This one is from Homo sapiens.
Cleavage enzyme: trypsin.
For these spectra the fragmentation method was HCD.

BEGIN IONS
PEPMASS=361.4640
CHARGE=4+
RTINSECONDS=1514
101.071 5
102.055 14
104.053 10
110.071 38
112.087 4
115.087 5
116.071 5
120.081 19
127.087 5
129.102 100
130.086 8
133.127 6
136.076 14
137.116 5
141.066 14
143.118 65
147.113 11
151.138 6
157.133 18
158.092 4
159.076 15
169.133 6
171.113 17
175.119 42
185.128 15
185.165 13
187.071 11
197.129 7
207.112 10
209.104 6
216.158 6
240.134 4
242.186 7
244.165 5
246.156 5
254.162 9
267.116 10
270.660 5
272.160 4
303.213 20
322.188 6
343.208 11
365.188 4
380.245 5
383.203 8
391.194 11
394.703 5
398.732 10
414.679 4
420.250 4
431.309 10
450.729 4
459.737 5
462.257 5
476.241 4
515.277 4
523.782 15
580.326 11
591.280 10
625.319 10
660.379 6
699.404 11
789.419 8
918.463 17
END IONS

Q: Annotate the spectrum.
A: {"175.12": "y1 +R", "303.21": "y2 +K", "431.31": "y3 +K", "216.16": "y3²⁺", "660.38": "y5 +ND", "789.42": "y6 +E", "918.46": "y7 +E", "459.74": "y7²⁺", "523.78": "y8²⁺ +K", "580.33": "y9²⁺ +L", "185.13": "b2 +LA", "158.09": "y1-NH3", "450.73": "y7-H2O²⁺", "157.13": "a2", "102.06": "imm. E", "112.09": "imm. R-NH3"}

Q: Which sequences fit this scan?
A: LAVLKEENDKKR [confident]

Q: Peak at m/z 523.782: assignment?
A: The peak at m/z 523.782 is y8²⁺: the last 8 residues (KEENDKKR), charge 2+.

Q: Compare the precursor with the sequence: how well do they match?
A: The mass error is +1.1 ppm, as the calculated m/z is 361.4636.

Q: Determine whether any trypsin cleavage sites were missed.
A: Missed cleavages: 3; C-terminal to K5, K10 and K11.

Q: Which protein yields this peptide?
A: Tyrosine-protein kinase BAZ1B (BAZ1B, Q9UIG0), residues 781 to 792.